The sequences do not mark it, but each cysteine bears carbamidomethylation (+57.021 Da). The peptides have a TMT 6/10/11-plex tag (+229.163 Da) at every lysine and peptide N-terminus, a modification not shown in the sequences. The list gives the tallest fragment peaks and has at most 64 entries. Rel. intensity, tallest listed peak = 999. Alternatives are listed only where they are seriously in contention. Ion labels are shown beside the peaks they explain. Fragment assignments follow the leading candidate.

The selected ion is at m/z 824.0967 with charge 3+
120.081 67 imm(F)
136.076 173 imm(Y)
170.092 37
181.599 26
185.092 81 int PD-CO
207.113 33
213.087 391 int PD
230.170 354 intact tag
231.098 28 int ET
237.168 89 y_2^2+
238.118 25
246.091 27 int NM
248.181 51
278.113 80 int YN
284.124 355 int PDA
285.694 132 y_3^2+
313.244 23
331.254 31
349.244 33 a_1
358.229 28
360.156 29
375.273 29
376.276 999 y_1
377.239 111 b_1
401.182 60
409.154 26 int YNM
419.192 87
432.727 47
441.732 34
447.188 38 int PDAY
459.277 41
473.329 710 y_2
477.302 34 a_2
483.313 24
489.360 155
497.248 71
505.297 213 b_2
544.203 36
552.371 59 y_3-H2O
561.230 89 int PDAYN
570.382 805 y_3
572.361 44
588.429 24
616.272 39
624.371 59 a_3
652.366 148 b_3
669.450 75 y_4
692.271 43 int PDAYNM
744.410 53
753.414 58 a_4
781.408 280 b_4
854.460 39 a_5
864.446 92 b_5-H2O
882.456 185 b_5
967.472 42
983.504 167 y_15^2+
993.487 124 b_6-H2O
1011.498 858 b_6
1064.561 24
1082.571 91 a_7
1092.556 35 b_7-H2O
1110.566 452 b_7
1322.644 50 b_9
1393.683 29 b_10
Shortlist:
1. FQFETEVPDAYNMVPPK (confidence 99%)
Modified residues: only the fixed ones | Share of listed intensity explained: 88% | Bonds covered: 13 of 16 | Protein match: NEDD8-conjugating enzyme UBE2F (Ube2f, Q5U203) | Protein positions: 81-97 | Neutral mass: 2469.268 Da | Residues whose order the peaks leave open: P8-D9, Y11-M13

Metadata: Organism: Rattus norvegicus. Sample conditions: material: whole brain. Proteins were proteolysed with trypsin. The peptide ions were fragmented by HCD; the mass spectrometer was Orbitrap Fusion.